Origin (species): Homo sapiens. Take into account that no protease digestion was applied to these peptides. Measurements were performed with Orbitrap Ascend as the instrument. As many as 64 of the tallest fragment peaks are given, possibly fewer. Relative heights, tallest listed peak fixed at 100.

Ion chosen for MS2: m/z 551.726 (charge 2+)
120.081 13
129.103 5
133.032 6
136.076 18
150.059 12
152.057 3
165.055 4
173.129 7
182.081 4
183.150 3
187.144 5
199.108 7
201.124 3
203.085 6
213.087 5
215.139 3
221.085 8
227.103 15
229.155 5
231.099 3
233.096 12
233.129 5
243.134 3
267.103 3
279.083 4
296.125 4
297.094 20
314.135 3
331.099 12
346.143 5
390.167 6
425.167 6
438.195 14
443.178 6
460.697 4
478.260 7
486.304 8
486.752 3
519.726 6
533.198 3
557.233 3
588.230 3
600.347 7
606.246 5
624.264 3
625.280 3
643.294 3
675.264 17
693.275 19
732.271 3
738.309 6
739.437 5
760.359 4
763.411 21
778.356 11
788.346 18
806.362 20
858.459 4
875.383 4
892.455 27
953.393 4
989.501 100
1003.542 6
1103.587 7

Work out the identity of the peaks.
m/z 150.06: y1+ +M
m/z 297.09: y2+ +M(+15.99)
m/z 390.17: b3+ +YPE
m/z 606.25: b5+ +SE
m/z 693.28: b6+ +S
m/z 806.36: b7+ +I
m/z 953.39: b8+ +M(+15.99)
m/z 233.10: y2-CH4SO+
m/z 279.08: y2-H2O+
m/z 875.38: y8-CH4SO+
m/z 588.23: b5-H2O+
m/z 675.26: b6-H2O+
m/z 788.35: b7-H2O+
m/z 233.13: a2+
m/z 519.73: precursor-CH4SO++
m/z 296.13: int. PES-H2O
m/z 314.14: int. PES
m/z 443.18: int. PESE
m/z 643.29: int. PESESI
m/z 136.08: imm(Y)

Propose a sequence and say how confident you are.
YPESESIM(+15.99)M
How sure: high, 99%